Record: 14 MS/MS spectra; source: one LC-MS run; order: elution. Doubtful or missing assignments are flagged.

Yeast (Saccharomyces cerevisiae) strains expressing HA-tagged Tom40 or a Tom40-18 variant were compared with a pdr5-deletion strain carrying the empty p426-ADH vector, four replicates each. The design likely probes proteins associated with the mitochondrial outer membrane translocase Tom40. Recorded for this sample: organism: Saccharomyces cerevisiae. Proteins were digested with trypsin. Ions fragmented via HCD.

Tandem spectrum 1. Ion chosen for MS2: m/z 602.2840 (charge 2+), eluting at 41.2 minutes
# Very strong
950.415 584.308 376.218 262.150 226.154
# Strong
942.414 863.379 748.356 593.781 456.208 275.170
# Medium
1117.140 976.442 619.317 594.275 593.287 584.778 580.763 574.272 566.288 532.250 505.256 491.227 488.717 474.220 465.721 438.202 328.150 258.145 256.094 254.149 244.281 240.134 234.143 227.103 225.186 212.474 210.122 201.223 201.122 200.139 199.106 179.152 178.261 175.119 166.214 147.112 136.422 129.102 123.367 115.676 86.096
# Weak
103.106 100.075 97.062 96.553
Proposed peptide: (+26)-NLSDEKNDSR
Reliability: fairly confident
Next best: n/a
Mass error: +0.6 ppm
Cleavages seen: 7 of 9
Neutral mass: 1202.553 Da
Fragment annotation:
175.119 → y1 +R
262.150 → y2 +S
619.317 → y5 +KND
748.356 → y6 +E
863.379 → y7 +D
950.415 → y8 +S
532.250 → y9(2+) +L
254.149 → b2 +(+26)-NL
456.208 → b4 +SD
942.414 → b8
438.202 → b4-18
226.154 → a2
201.122 → internal LS
240.134 → internal EK-18
258.145 → internal EK
86.096 → immonium L/I

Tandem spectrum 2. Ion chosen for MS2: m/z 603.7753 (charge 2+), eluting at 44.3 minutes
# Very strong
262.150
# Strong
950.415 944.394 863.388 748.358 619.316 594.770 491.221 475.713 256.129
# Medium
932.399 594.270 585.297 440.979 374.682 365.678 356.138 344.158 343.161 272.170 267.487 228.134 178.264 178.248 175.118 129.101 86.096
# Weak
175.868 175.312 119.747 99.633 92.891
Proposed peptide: QQSDKNNELM
Reliability: tentative
Next best: n/a
Neutral mass: 1205.536 Da
Fragment annotation:
748.358 → y6
374.682 → y6(2+)
863.388 → y7 +D
950.415 → y8 +S
475.713 → y8(2+)
344.158 → b3 +QQS
944.394 → b8
365.678 → y6-18(2+)
932.399 → y8-18
594.770 → precursor-18(2+)
86.096 → immonium L/I

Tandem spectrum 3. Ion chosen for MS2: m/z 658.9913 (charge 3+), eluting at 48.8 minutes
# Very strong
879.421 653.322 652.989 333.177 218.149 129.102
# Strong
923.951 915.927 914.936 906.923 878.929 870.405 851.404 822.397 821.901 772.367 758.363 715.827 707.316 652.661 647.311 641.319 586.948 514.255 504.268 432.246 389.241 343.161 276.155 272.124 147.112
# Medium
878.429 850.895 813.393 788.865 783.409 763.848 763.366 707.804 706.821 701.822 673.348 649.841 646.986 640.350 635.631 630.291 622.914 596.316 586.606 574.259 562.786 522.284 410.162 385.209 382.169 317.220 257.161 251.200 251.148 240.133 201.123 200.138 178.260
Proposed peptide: KQEQDQIRNEHIVDAK with an aluminium ion in place of three protons (+23.958 Da) (unlocalised)
Reliability: fairly confident
Next best: n/a
Neutral mass: 1973.952 Da
Fragment annotation:
147.112 → y1 +K
218.149 → y2 +A
333.177 → y3 +D
432.246 → y4 +V
783.409 → y13(2+)
923.951 → y15(2+) +QE(al)
257.161 → b2 +KQ
410.162 → b3 +E(al)
715.827 → b11(2+)
772.367 → b12(2+) +I
821.901 → b13(2+) +V
879.421 → b14(2+) +D
914.936 → b15(2+) +A
129.102 → y1-18
200.138 → y2-18
201.123 → y2-17
850.895 → y14-18(2+)
851.404 → y14-17(2+)
240.133 → b2-17
574.259 → b9-17(2+)
706.821 → b11-18(2+)
707.316 → b11-17(2+)
763.366 → b12-18(2+)
763.848 → b12-17(2+)
813.393 → b13-17(2+)
870.405 → b14-18(2+)
382.169 → a3
652.989 → precursor-18(3+)
653.322 → precursor-17(3+)
822.397 → b13(2+)+i

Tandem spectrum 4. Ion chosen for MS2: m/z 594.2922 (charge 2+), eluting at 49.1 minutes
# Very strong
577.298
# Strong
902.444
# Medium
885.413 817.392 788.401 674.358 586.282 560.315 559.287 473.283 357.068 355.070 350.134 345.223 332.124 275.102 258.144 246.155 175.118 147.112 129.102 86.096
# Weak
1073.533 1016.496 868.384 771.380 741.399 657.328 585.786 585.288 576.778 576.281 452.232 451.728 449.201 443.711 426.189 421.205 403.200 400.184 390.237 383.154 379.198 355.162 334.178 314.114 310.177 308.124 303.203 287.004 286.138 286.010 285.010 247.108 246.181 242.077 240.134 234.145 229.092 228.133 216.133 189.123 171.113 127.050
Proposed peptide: N(deam)GLNNNSQVAR
Reliability: leaning
Next best: n/a
Neutral mass: 1186.570 Da
Fragment annotation:
175.118 → y1 +R
246.155 → y2 +A
345.223 → y3 +V
473.283 → y4 +Q
560.315 → y5 +S
674.358 → y6 +N
788.401 → y7 +N
902.444 → y8 +N
451.728 → y8(2+)
286.138 → b3 +N(deam)GL
400.184 → b4 +N
657.328 → y6-17
771.380 → y7-17
885.413 → y8-17
383.154 → b4-17
258.144 → a3
585.288 → precursor-18(2+)
585.786 → precursor-17(2+)
86.096 → immonium L/I

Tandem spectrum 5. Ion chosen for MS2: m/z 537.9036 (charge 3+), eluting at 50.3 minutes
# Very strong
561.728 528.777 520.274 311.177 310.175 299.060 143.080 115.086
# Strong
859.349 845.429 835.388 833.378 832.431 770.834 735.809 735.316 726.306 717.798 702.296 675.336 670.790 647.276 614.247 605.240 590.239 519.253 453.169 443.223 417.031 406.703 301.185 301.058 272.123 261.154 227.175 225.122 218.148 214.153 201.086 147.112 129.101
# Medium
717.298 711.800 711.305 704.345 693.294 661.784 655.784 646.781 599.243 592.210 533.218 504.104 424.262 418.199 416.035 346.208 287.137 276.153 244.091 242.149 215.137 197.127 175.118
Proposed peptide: AAELSGSHPDYNQAK plus an aluminium ion in place of three protons (+23.958 Da), site not determined
Reliability: fairly confident
Next best: n/a
Neutral mass: 1610.689 Da
Fragment annotation:
147.112 → y1 +K
218.148 → y2 +A
346.208 → y3 +Q
859.349 → y7
614.247 → y11(2+)
670.790 → y12(2+) +L
735.316 → y13(2+) +E
770.834 → y14(2+) +A
143.080 → b2 +AA
272.123 → b3 +E
129.101 → y1-18
443.223 → y4-17
533.218 → y9-18(2+)
561.728 → y10-18(2+)
605.240 → y11-18(2+)
661.784 → y12-18(2+)
726.306 → y13-18(2+)
115.086 → a2

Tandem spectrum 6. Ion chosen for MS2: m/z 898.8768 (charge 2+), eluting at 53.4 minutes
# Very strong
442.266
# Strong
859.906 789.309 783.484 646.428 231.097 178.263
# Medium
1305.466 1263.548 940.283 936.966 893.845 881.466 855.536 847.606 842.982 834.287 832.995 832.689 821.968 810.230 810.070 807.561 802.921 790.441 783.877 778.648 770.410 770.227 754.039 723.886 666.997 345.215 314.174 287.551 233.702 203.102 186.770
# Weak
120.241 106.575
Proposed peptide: TETDSGNNDEYEPPTK
Reliability: leaning
Next best: n/a
Neutral mass: 1795.739 Da
Fragment annotation:
345.215 → y3 +PTK
442.266 → y4 +P
1263.548 → y11
231.097 → b2 +TE
203.102 → a2

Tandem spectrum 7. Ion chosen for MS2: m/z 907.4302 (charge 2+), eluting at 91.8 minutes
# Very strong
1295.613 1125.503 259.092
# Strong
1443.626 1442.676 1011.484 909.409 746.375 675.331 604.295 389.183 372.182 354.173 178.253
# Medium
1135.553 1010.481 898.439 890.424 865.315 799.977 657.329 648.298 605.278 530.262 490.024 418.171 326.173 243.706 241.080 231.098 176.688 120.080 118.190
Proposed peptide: EEIFGLDTYAAGS(fo)TSPK
Reliability: doubtful
Next best: EEIFGLDTYAAGSTS(fo)PK, doubtful; EEIFGLDTYAAGST(fo)SPK, doubtful
Neutral mass: 1812.846 Da
Fragment annotation, assuming the first:
604.295 → y6
675.331 → y7 +A
746.375 → y8 +A
1010.481 → y10 +TY
1125.503 → y11 +D
1295.613 → y13 +GL
648.298 → y13(2+)
1442.676 → y14 +F
259.092 → b2 +EE
372.182 → b3 +I
657.329 → y7-18
241.080 → b2-18
231.098 → a2
898.439 → precursor-18(2+)
120.080 → immonium F

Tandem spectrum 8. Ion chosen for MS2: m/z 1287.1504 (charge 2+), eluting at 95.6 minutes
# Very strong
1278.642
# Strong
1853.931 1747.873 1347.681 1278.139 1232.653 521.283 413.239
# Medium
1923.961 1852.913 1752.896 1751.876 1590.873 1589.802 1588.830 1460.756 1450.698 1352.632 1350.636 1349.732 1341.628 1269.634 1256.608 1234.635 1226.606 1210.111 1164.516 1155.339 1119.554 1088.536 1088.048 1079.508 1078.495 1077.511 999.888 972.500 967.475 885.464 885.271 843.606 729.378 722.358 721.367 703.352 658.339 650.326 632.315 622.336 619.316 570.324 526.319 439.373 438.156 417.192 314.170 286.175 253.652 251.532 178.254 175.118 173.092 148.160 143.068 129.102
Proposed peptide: (ac)-LKDNHATYQLDLFSGVAHGFAAR
Reliability: fairly confident
Next best: n/a
Mass error: +1.5 ppm
Cleavages seen: 15 of 22
Neutral mass: 2572.286 Da
Fragment annotation:
175.118 → y1 +R
521.283 → y5
658.339 → y6 +H
729.378 → y7 +A
885.464 → y9 +GV
972.500 → y10 +S
1119.554 → y11 +F
1232.653 → y12 +L
1347.681 → y13 +D
1460.756 → y14 +L
1588.830 → y15 +Q
1751.876 → y16 +Y
1852.913 → y17 +T
1923.961 → y18 +A
1088.048 → y20(2+) +NH
650.326 → b5
721.367 → b6 +A
1226.606 → b10
1341.628 → b11 +D
1079.508 → y20-17(2+)
632.315 → b5-18
703.352 → b6-18
967.475 → b8-18
1278.139 → precursor-18(2+)
1278.642 → precursor-17(2+)
173.092 → internal AT
1853.931 → y17+i

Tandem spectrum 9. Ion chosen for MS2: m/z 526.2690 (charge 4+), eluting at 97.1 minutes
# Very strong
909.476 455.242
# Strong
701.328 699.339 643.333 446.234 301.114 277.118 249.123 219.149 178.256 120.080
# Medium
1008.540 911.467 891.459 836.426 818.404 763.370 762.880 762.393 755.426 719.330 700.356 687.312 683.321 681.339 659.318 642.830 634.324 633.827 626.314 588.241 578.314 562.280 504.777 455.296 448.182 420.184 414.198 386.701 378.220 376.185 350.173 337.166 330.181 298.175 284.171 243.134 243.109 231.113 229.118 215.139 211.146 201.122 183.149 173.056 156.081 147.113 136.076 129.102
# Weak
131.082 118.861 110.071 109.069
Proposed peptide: IN(deam)GQFGTVEFVPIHFMHK
Reliability: confident
Next best: n/a
Mass error: +0.7 ppm
Cleavages seen: 11 of 17
Neutral mass: 2101.047 Da
Fragment annotation:
147.113 → y1 +K
284.171 → y2 +H
562.280 → y4 +FM
699.339 → y5 +H
350.173 → y5(2+)
909.476 → y7 +PI
455.242 → y7(2+)
1008.540 → y8 +V
504.777 → y8(2+)
578.314 → y9(2+) +F
642.830 → y10(2+) +E
229.118 → b2 +IN(deam)
414.198 → b4 +GQ
719.330 → b7 +FGT
818.404 → b8 +V
129.102 → y1-18
633.827 → y10-18(2+)
634.324 → y10-17(2+)
762.880 → y13-17(2+)
836.426 → y14-17(2+)
701.328 → b7-18
201.122 → a2
173.056 → internal N(deam)G
183.149 → internal PI-28
211.146 → internal PI
249.123 → internal EF-28
277.118 → internal EF
301.114 → internal N(deam)GQ
376.185 → internal VEF
448.182 → internal N(deam)GQF
626.314 → internal PIHFM
763.370 → internal PIHFMH
110.071 → immonium H
120.080 → immonium F

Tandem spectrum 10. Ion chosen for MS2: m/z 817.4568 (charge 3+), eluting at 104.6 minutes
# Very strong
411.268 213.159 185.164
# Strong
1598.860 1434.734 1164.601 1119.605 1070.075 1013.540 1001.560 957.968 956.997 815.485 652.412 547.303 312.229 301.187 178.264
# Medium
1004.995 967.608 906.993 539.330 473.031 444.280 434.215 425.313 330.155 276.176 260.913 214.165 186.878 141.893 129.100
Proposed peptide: VIVILTDVYGNKFNN(deam)VLLTADK
Reliability: doubtful
Next best: VIVILTDVYGN(deam)KFNNVLLTADK, doubtful; VIVILTDVYGNKFN(deam)NVLLTADK, doubtful
Neutral mass: 2449.349 Da
Fragment annotation, assuming the first:
547.303 → y5
1434.734 → y13
956.997 → y17(2+)
1013.540 → y18(2+) +L
1070.075 → y19(2+) +I
1119.605 → y20(2+) +V
213.159 → b2 +VI
312.229 → b3 +V
425.313 → b4 +I
1004.995 → y18-17(2+)
185.164 → a2

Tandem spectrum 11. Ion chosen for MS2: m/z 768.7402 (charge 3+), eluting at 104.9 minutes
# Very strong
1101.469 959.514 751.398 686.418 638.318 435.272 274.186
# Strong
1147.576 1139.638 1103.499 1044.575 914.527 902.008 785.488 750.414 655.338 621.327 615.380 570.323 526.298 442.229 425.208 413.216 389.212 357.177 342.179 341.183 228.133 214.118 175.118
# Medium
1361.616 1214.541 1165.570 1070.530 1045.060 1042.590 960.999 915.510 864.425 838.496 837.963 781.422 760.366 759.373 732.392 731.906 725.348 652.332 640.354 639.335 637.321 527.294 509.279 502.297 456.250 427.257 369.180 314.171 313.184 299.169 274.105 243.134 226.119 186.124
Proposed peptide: unknown
Neutral mass: 2303.199 Da

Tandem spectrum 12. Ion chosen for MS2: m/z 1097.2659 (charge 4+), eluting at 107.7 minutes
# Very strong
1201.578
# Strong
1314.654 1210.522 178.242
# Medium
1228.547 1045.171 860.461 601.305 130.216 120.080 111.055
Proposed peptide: ETVHESNSGWTPVYVTDNLATM(ox)SIQYMLPEDDSAIIWR as its M+1 isotope
Reliability: doubtful
Next best: ETVHESNSGWTPVYVTDNLATMSIQYM(ox)LPEDDSAIIWR as its M+1 isotope, doubtful
Neutral mass: 4385.034 Da (M+1 peak)
Fragment annotation, assuming the first:
860.461 → y7
1201.578 → y10 +PED
601.305 → y10(2+)
1314.654 → y11 +L
1228.547 → b11
1210.522 → b11-18

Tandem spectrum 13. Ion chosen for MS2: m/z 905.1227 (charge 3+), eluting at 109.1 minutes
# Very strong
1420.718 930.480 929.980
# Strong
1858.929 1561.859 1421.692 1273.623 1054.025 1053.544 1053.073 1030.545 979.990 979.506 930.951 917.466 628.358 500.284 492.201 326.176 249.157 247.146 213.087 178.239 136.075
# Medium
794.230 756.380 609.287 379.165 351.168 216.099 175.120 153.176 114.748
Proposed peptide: SAGYMVFVPDILFGDAISSDKPIDR
Reliability: fairly confident
Next best: n/a
Mass error: -0.2 ppm
Cleavages seen: 10 of 24
Neutral mass: 2712.346 Da
Fragment annotation:
175.120 → y1 +R
500.284 → y4 +PID
917.466 → y8
1030.545 → y9 +I
1273.623 → y12 +GDA
1420.718 → y13 +F
1858.929 → y17
929.980 → y17(2+)
979.506 → y18(2+) +V
216.099 → b3 +SAG
379.165 → b4 +Y
492.201 → b5-18
351.168 → a4
213.087 → internal PD
247.146 → internal VF
136.075 → immonium Y
930.480 → y17(2+)+i

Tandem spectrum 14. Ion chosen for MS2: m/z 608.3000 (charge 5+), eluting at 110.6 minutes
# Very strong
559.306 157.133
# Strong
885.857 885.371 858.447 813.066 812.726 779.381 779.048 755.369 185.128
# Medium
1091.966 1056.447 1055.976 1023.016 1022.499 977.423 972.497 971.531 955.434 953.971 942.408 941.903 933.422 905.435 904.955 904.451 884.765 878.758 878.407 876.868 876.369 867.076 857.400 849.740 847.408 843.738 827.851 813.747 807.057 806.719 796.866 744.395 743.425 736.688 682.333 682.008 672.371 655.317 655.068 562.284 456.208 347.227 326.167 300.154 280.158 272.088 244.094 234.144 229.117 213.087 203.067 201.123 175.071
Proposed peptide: AIDSSQTAGYHVDLTIQDLLDAIPDISK with a calcium ion in place of two protons (+37.947 Da); the site is not settled
Reliability: fairly confident
Next best: n/a
Neutral mass: 3036.464 Da
Fragment annotation:
234.144 → y2 +SK
347.227 → y3 +I
559.306 → y5 +PD
280.158 → y5(2+)
743.425 → y7 +AI
858.447 → y8 +D
971.531 → y9 +L
904.451 → y16(2+)
953.971 → y17(2+) +V
1022.499 → y18(2+) +H
682.008 → y18(3+)
755.369 → y20(3+) +GY
779.048 → y21(3+) +A
812.726 → y22(3+) +T
185.128 → b2 +AI
300.154 → b3 +D
977.423 → b18(2+)
456.208 → b5-18
157.133 → a2
175.071 → internal SS
201.123 → internal IS
203.067 → internal DS
213.087 → internal PD
229.117 → internal ID
326.167 → internal IPD
779.381 → y21(3+)+i
813.066 → y22(3+)+i
904.955 → y16(2+)+i